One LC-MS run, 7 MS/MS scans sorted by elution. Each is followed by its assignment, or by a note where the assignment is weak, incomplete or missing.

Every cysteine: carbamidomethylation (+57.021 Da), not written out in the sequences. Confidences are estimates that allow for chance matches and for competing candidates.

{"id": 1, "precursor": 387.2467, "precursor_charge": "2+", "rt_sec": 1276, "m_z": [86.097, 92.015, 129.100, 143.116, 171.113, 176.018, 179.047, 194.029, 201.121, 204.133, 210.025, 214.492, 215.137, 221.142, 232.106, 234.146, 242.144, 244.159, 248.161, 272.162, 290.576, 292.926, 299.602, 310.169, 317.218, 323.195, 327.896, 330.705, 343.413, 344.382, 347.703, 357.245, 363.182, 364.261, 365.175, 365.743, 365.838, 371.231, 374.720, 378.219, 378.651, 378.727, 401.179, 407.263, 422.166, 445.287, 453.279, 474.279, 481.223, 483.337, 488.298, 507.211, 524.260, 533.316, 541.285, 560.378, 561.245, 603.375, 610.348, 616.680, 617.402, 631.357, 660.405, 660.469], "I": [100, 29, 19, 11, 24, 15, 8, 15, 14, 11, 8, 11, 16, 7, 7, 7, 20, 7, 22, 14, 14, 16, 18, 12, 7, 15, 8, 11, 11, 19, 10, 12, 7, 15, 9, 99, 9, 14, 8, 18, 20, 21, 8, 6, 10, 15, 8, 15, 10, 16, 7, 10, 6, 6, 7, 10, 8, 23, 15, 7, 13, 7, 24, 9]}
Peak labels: y(2) (248.16), y(5) (603.38), y(6) (660.41), y(6)++ (330.71), b(2) (171.11), b(6)-NH3 (610.35), a(2) (143.12), immonium L/I (86.10)
Best hit: LGAK(+43.01)LTK
Conf.: 0.75
Measured neutral mass: 772.479 Da

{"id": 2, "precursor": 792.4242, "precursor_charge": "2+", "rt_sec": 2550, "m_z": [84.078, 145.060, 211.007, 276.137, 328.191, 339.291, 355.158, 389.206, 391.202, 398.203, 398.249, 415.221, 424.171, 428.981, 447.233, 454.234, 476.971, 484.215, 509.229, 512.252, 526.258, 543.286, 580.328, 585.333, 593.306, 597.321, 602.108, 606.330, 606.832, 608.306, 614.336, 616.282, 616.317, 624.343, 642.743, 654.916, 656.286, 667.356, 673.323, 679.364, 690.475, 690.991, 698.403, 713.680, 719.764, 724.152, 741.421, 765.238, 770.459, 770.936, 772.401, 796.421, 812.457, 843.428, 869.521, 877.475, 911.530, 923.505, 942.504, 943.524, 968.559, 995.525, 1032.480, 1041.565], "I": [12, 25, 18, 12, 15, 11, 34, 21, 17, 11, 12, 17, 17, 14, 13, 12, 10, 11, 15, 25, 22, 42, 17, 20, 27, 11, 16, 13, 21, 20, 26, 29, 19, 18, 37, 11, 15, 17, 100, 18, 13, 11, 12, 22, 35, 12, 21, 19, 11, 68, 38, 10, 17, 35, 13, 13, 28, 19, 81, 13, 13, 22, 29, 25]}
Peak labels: y(7) (673.32), y(8) (772.40), y(9) (843.43), y(10) (942.50), y(11) (1041.57), y(12)++ (585.33), b(5) (543.29), b(7) (741.42), b(8) (812.46), b(9) (911.53), b(10) (968.56), b(5)-NH3 (526.26), b(6)-H2O (624.34)
Best hit: (+43.01)-LNSGKVVAVGPGATDR
Conf.: 0.35
Measured neutral mass: 1582.834 Da

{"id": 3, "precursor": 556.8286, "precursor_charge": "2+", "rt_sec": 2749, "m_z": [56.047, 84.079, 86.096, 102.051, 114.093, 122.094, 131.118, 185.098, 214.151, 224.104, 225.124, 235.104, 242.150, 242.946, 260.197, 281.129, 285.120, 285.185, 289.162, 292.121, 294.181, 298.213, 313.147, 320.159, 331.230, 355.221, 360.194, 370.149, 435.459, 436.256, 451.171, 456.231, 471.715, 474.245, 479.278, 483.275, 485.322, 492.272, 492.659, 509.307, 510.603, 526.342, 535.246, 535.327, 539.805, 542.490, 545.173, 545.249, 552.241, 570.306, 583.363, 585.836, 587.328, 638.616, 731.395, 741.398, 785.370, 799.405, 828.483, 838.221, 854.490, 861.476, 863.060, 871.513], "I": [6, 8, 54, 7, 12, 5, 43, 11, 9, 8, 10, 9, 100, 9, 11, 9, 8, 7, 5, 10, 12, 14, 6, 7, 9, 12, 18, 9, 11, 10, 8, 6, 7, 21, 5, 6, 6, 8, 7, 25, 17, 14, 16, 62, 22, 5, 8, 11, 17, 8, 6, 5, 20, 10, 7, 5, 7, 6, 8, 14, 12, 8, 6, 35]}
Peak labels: y(2) (289.16), y(3) (360.19), y(4) (474.25), y(5) (587.33), y(7) (871.51), y(7)++ (436.26), b(2) (242.15), b(4) (526.34), y(4)-H2O (456.23), y(5)-NH3 (570.31), y(6)-NH3 (741.40), y(7)-NH3 (854.49), b(2)-NH3 (225.12), b(4)-NH3 (509.31), a(2) (214.15), immonium L/I (86.10)
Best hit: LQIK(+43.01)LNANR
Conf.: 0.90
Calculated monoisotopic mass: 1111.6462 Da
From protein: Small nuclear ribonucleoprotein G (L484_019147, W9RGQ3)
Measured neutral mass: 1111.643 Da

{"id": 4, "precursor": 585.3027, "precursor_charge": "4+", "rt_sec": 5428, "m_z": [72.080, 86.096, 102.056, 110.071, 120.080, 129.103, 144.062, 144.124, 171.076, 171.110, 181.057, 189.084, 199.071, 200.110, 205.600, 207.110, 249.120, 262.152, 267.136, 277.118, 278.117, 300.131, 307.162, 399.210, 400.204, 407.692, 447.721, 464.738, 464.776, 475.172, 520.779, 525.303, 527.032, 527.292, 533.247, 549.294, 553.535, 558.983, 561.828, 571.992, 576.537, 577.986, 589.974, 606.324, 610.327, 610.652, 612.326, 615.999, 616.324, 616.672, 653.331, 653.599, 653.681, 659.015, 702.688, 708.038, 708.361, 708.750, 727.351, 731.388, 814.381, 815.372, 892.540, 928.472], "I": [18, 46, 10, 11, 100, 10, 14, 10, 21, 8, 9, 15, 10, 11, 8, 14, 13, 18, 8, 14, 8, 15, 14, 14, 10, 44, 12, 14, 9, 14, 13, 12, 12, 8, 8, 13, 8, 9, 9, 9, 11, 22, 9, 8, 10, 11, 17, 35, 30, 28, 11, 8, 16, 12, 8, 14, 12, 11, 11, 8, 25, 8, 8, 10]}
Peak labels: y(2) (262.15), y(3) (399.21), y(3)++ (200.11), y(6) (612.33), y(7) (727.35), y(8) (814.38), y(8)++ (407.69), y(10)++ (520.78), y(11)++ (549.29), y(15)+++ (525.30), y(16)+++ (558.98), y(17)+++ (577.99), y(18)+++ (616.32), y(19)+++ (659.02), y(20)+++ (708.04), b(2)-H2O (199.07), a(1) (102.06), a(2) (189.08), immonium V (72.08), immonium L/I (86.10), immonium H (110.07), immonium F (120.08)
Best hit: ESFQN(+0.98)GTLHLIGLLSDGGVHSR
Conf.: 0.75
Other possibilities: ESFQNGTLHLIGLLSDGGVHSR with an M+1 precursor - 0.15
From protein: 2,3-bisphosphoglycerate-independent phosphoglycerate mutase (L484_022764, W9SCE4)
Measured neutral mass: 2337.182 Da

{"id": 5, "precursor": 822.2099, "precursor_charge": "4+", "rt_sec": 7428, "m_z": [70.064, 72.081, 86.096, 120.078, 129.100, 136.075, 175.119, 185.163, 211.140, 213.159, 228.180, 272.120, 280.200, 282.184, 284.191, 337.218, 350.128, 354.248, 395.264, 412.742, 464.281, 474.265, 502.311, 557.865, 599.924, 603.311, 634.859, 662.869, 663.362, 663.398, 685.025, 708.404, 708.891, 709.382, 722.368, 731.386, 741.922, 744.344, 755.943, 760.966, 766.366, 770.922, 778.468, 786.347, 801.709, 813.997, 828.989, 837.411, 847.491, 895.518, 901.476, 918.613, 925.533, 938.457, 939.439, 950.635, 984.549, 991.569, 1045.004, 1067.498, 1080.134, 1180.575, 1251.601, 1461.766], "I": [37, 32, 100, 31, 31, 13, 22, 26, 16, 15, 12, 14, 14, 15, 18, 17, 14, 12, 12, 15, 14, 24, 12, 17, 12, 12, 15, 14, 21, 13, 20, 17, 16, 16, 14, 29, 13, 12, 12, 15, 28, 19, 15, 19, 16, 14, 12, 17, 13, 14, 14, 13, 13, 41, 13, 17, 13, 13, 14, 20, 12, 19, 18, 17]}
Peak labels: y(1) (175.12), y(4) (474.27), y(5) (603.31), y(6) (766.37), y(7) (837.41), y(8) (938.46), y(9) (1067.50), y(10) (1180.58), y(11) (1251.60), y(13) (1461.77), y(13)++ (731.39), b(2) (213.16), y(13)-H2O++ (722.37), b(9)-NH3++ (502.31), b(16)-H2O++ (847.49), a(2) (185.16), int LPLA (395.26), immonium P (70.06), immonium V (72.08), immonium L/I (86.10), immonium F (120.08), immonium Y (136.08)
Best hit: VIALKPK(+43.01)NLSFVEAASLPLAIETAYEGLER
Conf.: 0.20
Other possibilities: VIALK(+43.01)PKNLSFVEAASLPLAIETAYEGLER - 0.15
Measured neutral mass: 3284.810 Da

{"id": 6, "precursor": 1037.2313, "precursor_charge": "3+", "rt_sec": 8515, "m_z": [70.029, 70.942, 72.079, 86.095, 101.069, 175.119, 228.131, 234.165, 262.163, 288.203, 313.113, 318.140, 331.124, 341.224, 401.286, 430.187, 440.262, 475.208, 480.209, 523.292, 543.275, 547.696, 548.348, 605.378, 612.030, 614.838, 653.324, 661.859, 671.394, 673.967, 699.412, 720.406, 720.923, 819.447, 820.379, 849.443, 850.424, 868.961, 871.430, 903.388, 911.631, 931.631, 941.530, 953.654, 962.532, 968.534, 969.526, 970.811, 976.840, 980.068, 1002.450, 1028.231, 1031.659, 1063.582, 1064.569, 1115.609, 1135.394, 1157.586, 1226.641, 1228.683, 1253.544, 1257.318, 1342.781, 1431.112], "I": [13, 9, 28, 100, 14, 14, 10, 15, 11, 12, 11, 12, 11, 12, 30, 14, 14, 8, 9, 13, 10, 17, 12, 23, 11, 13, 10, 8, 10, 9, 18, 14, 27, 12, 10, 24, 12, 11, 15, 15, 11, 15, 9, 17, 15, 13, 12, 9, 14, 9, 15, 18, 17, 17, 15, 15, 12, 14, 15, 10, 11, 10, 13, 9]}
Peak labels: y(1) (175.12), y(2) (288.20), y(3) (401.29), y(4) (548.35), y(5) (605.38), y(6) (720.41), y(7) (849.44), y(8) (962.53), y(9) (1063.58), y(10) (1226.64), b(6) (699.41), b(10) (1115.61), b(11) (1228.68), b(12)++ (671.39), b(13)++ (720.92), y(9)-H2O++ (523.29), y(11)-NH3++ (661.86), int QSD-H2O (313.11), int QSD (331.12), immonium V (72.08), immonium L/I (86.10)
Best hit: FLPVK(+43.01)ATSDLLLVQSDLYTLEDGFIIR
Conf.: 0.80
Other possibilities: (+43.01)-FLPVKATSDLLLVQSDLYTLEDGFIIR - 0.05
From protein: UTP--glucose-1-phosphate uridylyltransferase (L484_007784, W9S3E1)
Measured neutral mass: 3108.672 Da

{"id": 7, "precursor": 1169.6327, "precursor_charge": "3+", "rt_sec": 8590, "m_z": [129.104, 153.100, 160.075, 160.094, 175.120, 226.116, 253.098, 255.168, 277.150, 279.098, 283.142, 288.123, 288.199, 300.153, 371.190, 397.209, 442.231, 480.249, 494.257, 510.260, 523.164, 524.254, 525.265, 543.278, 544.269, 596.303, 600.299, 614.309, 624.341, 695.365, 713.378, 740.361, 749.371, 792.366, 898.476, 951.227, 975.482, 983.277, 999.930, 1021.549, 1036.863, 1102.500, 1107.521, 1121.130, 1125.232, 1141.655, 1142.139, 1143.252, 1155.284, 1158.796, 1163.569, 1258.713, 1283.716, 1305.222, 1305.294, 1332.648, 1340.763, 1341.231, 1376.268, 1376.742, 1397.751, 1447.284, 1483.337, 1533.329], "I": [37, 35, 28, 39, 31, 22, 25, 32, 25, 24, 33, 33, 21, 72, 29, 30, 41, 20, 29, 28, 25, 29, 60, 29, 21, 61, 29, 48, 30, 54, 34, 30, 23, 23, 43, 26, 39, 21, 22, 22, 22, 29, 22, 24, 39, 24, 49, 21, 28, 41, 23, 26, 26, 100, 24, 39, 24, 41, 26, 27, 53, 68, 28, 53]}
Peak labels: none
Best hit: none found
Measured neutral mass: 3505.876 Da

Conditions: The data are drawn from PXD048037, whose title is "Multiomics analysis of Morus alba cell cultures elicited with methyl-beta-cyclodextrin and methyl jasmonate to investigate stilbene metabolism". The sample under study is from Morus alba. Conditions of this sample: material: suspension culture cells; extract: total protein, phenol extraction, tryptic digest. Peptides were generated by digestion with trypsin. These are CID spectra acquired on 6550 iFunnel Q-TOF LC/MS.